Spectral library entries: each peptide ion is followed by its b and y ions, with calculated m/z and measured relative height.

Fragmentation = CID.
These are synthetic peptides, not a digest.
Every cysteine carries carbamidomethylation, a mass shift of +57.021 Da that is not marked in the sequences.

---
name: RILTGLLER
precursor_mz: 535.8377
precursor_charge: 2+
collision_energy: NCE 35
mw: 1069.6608
mz_values: [175.119, 270.192, 271.176, 294.179, 304.162, 327.719, 383.277, 384.261, 401.245, 417.246, 448.782, 484.324, 530.330, 541.346, 587.351, 654.430, 688.399, 767.514, 801.483, 896.556, 914.567]
intensity_values: [37.5, 3.9, 0.8, 0.4, 2.9, 0.7, 7.0, 2.1, 2.9, 3.4, 0.4, 5.5, 2.0, 7.8, 11.6, 40.9, 18.1, 49.4, 41.0, 100.0, 57.0]
ion: ["y1", "b2", "b5^2+", "y5^2+", "y2", "b6^2+", "b3", "b7^2+", "y7^2+", "y3", "b8^2+", "b4", "y4", "b5", "y5", "b6", "y6", "b7", "y7", "b8", "y8"]

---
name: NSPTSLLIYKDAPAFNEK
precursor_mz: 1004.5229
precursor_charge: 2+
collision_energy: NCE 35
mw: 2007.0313
mz_values: [390.198, 400.183, 487.215, 510.261, 537.267, 559.316, 591.793, 600.299, 608.304, 648.335, 652.348, 704.877, 705.357, 713.383, 736.393, 761.419, 776.394, 804.935, 809.927, 826.467, 855.459, 891.421, 903.985, 931.470, 947.501, 989.530, 1019.516, 1117.625, 1182.579, 1232.652, 1295.663, 1303.689, 1400.742, 1408.747, 1471.779, 1521.831, 1608.863, 1618.848, 1709.911, 1732.891, 1806.964, 1861.933]
intensity_values: [11.2, 1.9, 2.6, 4.2, 11.1, 13.2, 3.7, 6.3, 7.6, 6.4, 5.2, 7.7, 62.9, 15.5, 6.0, 3.3, 75.6, 10.3, 29.6, 28.7, 13.5, 60.9, 95.2, 49.1, 33.1, 55.1, 46.1, 13.9, 100.0, 52.0, 50.4, 55.4, 2.7, 47.8, 9.2, 12.7, 5.4, 16.9, 3.0, 5.4, 4.6, 8.6]
ion: ["y3", "b4", "b5", "y9^2+", "y4", "b10^2+", "y10^2+", "b6", "y5", "y11^2+", "b12^2+", "y12^2+", "y6", "b7", "b14^2+", "y13^2+", "y7", "y14^2+", "b15^2+", "b8", "y15^2+", "y8", "y16^2+", "b17^2+", "y17^2+", "b9", "y9", "b10", "y10", "b11", "y11", "b12", "b13", "y12", "b14", "y13", "y14", "b15", "y15", "b16", "y16", "b17"]

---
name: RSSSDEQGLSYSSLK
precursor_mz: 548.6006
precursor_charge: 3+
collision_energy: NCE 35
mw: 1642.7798
mz_values: [166.090, 209.606, 244.140, 260.197, 267.119, 299.166, 331.641, 342.682, 347.229, 395.670, 399.224, 424.181, 427.735, 434.261, 480.723, 491.764, 524.239, 533.231, 556.285, 597.324, 605.770, 613.799, 649.286, 657.315, 662.274, 684.356, 692.802, 700.831, 744.347, 749.344, 790.333, 797.440, 847.354, 854.462, 960.438, 982.520, 1047.470, 1111.563]
intensity_values: [0.1, 0.1, 0.8, 1.4, 0.1, 0.3, 12.8, 2.4, 10.7, 24.2, 11.2, 24.2, 7.7, 15.3, 51.5, 16.0, 33.0, 14.6, 0.1, 59.7, 6.0, 0.2, 8.9, 0.7, 18.3, 100.0, 3.1, 1.2, 0.4, 6.7, 12.8, 12.5, 20.0, 35.0, 2.4, 1.6, 0.5, 0.1]
ion: ["b3^2+", "b4^2+", "b2", "y2", "b5^2+", "y5^2+", "b6^2+", "y6^2+", "y3", "b7^2+", "y7^2+", "b8^2+", "y8^2+", "y4", "b9^2+", "y9^2+", "b10^2+", "b5", "y10^2+", "y5", "b11^2+", "y11^2+", "b12^2+", "y12^2+", "b6", "y6", "b13^2+", "y13^2+", "y14^2+", "b14^2+", "b7", "y7", "b8", "y8", "b9", "y9", "b10", "y10"]

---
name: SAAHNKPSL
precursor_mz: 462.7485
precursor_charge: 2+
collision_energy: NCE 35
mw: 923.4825
mz_values: [132.102, 159.076, 184.090, 219.134, 230.114, 241.111, 305.159, 316.187, 348.195, 353.685, 367.172, 383.714, 397.201, 419.233, 444.282, 481.215, 558.325, 609.310, 695.383, 706.363, 766.421, 793.395, 837.458]
intensity_values: [0.3, 7.4, 0.5, 5.6, 4.3, 0.1, 0.5, 33.2, 61.1, 11.9, 22.7, 100.0, 39.3, 17.4, 23.8, 12.3, 37.6, 24.0, 22.4, 4.1, 10.0, 2.1, 0.1]
ion: ["y1", "b2", "b4^2+", "y2", "b3", "b5^2+", "b6^2+", "y3", "y6^2+", "b7^2+", "b4", "y7^2+", "b8^2+", "y8^2+", "y4", "b5", "y5", "b6", "y6", "b7", "y7", "b8", "y8"]

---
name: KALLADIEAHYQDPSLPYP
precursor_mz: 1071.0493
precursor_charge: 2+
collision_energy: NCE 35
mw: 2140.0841
mz_values: [313.223, 376.187, 426.307, 463.271, 489.271, 497.345, 576.303, 612.372, 613.332, 644.304, 673.356, 677.362, 725.456, 734.875, 765.367, 783.402, 788.383, 826.918, 854.498, 858.399, 883.460, 914.941, 916.441, 925.535, 931.986, 971.483, 1013.518, 1062.594, 1079.504, 1216.563, 1225.658, 1287.600, 1353.716, 1416.643, 1468.743, 1529.727, 1565.796, 1644.754, 1652.828, 1715.791, 1765.912, 1828.875, 1862.965, 1941.959]
intensity_values: [0.5, 8.1, 1.2, 2.4, 3.0, 2.5, 1.9, 5.1, 1.7, 1.6, 18.3, 2.0, 4.0, 4.9, 2.4, 3.0, 8.0, 5.3, 7.5, 3.7, 35.2, 4.2, 6.1, 10.0, 11.1, 4.1, 100.0, 10.4, 1.2, 4.8, 9.0, 2.7, 10.8, 4.6, 48.0, 4.6, 1.2, 2.3, 2.0, 1.6, 38.9, 0.2, 1.1, 0.2]
ion: ["b3", "y3", "b4", "b9^2+", "y4", "b5", "y5", "b6", "b11^2+", "y11^2+", "y6", "b12^2+", "b7", "b13^2+", "y13^2+", "b14^2+", "y7", "b15^2+", "b8", "y15^2+", "b16^2+", "y16^2+", "y8", "b9", "b17^2+", "y17^2+", "b18^2+", "b10", "y9", "y10", "b11", "y11", "b12", "y12", "b13", "y13", "b14", "y14", "b15", "y15", "b16", "y16", "b17", "y17"]

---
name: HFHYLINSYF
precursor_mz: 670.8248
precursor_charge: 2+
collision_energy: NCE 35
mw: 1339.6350
mz_values: [285.135, 329.150, 406.216, 416.182, 422.194, 463.238, 506.754, 528.761, 530.225, 585.257, 588.285, 602.295, 643.309, 698.341, 756.393, 811.425, 919.456, 925.468, 1012.500, 1056.515, 1175.563, 1203.583]
intensity_values: [5.0, 22.2, 11.3, 4.5, 2.6, 28.1, 91.2, 3.1, 10.8, 11.3, 100.0, 4.2, 24.0, 20.7, 5.3, 50.1, 5.4, 20.6, 25.7, 2.8, 8.2, 2.1]
ion: ["b2", "y2", "b6^2+", "y3", "b3", "b7^2+", "b8^2+", "y8^2+", "y4", "b4", "b9^2+", "y9^2+", "y5", "b5", "y6", "b6", "y7", "b7", "b8", "y8", "b9", "y9"]

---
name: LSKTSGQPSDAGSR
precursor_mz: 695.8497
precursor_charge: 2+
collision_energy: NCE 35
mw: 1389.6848
mz_values: [201.123, 262.151, 319.172, 329.218, 345.164, 390.210, 409.194, 430.266, 481.220, 501.249, 505.237, 517.298, 531.744, 565.278, 574.320, 592.269, 595.792, 639.308, 689.321, 702.378, 799.431, 817.380, 874.401, 886.463, 961.433, 1001.490, 1062.481, 1072.527, 1129.548, 1190.576, 1216.580, 1277.608]
intensity_values: [0.2, 1.1, 4.3, 8.5, 0.6, 70.0, 0.2, 16.7, 3.7, 0.2, 4.8, 5.8, 1.3, 0.5, 6.3, 4.6, 64.3, 17.0, 100.0, 8.0, 3.7, 12.8, 34.5, 2.0, 58.7, 48.3, 73.5, 3.8, 1.2, 1.9, 2.0, 0.3]
ion: ["b2", "y2", "y3", "b3", "y7^2+", "y4", "y8^2+", "b4", "y10^2+", "b10^2+", "y5", "b5", "y11^2+", "b12^2+", "b6", "y6", "y12^2+", "y13^2+", "y7", "b7", "b8", "y8", "y9", "b9", "y10", "b10", "y11", "b11", "b12", "y12", "b13", "y13"]

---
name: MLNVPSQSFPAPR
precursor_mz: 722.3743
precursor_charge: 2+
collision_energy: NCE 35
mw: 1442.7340
mz_values: [245.132, 272.172, 343.209, 359.175, 440.262, 445.230, 458.243, 493.756, 543.291, 555.296, 587.330, 600.312, 642.328, 656.854, 674.362, 770.387, 802.421, 857.419, 889.453, 986.505, 1004.487, 1085.574, 1101.540, 1172.577, 1199.617, 1269.630, 1312.701]
intensity_values: [2.1, 1.7, 0.7, 17.2, 10.6, 0.1, 21.0, 6.0, 1.4, 0.7, 3.6, 4.1, 0.3, 1.3, 3.5, 2.3, 1.1, 2.3, 1.7, 100.0, 5.9, 3.9, 0.5, 2.8, 3.1, 0.1, 0.1]
ion: ["b2", "y2", "y3", "b3", "y4", "y8^2+", "b4", "y9^2+", "y10^2+", "b5", "y5", "y11^2+", "b6", "y12^2+", "y6", "b7", "y7", "b8", "y8", "y9", "b9", "y10", "b10", "b11", "y11", "b12", "y12"]